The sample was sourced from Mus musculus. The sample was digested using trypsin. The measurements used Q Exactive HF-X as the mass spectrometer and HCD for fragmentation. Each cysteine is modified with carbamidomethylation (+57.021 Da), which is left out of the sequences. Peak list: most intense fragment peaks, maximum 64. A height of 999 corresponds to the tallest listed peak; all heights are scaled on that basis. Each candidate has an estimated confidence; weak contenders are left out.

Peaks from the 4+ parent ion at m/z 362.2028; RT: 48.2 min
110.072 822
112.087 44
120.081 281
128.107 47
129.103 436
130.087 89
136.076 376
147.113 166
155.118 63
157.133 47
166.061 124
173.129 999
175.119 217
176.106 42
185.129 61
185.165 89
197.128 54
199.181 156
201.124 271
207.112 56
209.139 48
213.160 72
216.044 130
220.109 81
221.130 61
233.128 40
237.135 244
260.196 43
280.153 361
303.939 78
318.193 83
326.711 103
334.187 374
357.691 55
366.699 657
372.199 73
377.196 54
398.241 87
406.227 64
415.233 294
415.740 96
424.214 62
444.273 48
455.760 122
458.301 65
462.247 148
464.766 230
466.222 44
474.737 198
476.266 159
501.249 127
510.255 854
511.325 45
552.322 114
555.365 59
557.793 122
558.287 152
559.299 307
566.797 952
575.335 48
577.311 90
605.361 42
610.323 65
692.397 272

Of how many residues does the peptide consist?
Length: 12 residues.

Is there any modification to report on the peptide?
None.

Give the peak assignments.
175.119 [y1 +R], 366.699 [y5(2+)], 424.214 [y6(2+) +D], 474.737 [y7(2+) +T], 510.255 [y8(2+) +A], 566.797 [y9(2+) +I], 201.124 [b2 +LS], 558.287 [b10(2+)], 357.691 [y5-H2O(2+)], 466.222 [y7-NH3(2+)], 501.249 [y8-H2O(2+)], 557.793 [y9-H2O(2+)], 173.129 [a2], 157.133 [internal IA-CO], 185.129 [internal IA], 110.072 [H immonium], 112.087 [R-NH3 immonium], 136.076 [Y immonium]

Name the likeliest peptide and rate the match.
  LSIIATDHTYRR: 99%

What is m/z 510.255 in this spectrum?
Peak at m/z 510.255, assigned y8(2+): the last 8 residues (ATDHTYRR), charge 2+.

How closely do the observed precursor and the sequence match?
The deviation from the calculated m/z of 362.2019 is +2.4 ppm.

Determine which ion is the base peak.
Identity of m/z 173.129: a2 - the first 2 residues (LS), charge 1+, minus CO.